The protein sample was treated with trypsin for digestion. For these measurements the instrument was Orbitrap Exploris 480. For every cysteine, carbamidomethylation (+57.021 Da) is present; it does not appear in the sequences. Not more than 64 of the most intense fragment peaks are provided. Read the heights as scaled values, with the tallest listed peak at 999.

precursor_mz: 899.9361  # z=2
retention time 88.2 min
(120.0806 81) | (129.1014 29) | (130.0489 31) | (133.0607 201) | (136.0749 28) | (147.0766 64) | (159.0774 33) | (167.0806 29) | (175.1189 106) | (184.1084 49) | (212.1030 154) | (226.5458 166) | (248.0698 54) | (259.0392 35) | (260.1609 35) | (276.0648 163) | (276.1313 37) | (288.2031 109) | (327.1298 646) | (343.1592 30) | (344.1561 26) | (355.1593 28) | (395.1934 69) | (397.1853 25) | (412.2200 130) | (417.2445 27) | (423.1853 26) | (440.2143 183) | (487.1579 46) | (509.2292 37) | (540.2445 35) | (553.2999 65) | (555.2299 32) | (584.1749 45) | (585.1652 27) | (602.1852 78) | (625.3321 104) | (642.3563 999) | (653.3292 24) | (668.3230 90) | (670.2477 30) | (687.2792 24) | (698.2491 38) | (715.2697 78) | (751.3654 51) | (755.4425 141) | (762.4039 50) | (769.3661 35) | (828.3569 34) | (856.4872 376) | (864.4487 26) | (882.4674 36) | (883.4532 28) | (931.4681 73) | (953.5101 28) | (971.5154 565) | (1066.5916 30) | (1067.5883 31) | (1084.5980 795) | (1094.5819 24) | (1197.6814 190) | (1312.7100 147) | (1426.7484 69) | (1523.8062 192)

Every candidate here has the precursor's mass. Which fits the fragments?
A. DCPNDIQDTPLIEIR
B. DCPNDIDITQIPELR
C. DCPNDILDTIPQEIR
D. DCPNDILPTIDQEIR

C, namely DCPNDILDTIPQEIR. Matched b and y fragment ions: 13 for A, 15 for B, 18 for C and 15 for D.

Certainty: 99%
What each peak is: 175.1189 is y1; 184.1084 is int(PN-CO); 212.1030 is int(PN); 248.0698 is a2; 276.0648 is b2; 288.2031 is y2; 327.1298 is int(PND); 343.1592 is int(NDI); 355.1593 is int(PQE); 417.2445 is y3; 440.2143 is int(PNDI); 487.1579 is b4; 553.2999 is int(PNDIL); 584.1749 is b5-H2O; 585.1652 is b5-NH3; 602.1852 is b5; 625.3321 is y5-NH3; 642.3563 is y5; 668.3230 is int(PNDILD); 687.2792 is a6; 698.2491 is b6-NH3; 715.2697 is b6; 755.4425 is y6; 762.4039 is y13++; 828.3569 is b7; 856.4872 is y7; 953.5101 is y8-H2O; 971.5154 is y8; 1066.5916 is y9-H2O; 1067.5883 is y9-H2O iso1; 1084.5980 is y9; 1197.6814 is y10; 1312.7100 is y11; 1426.7484 is y12; 1523.8062 is y13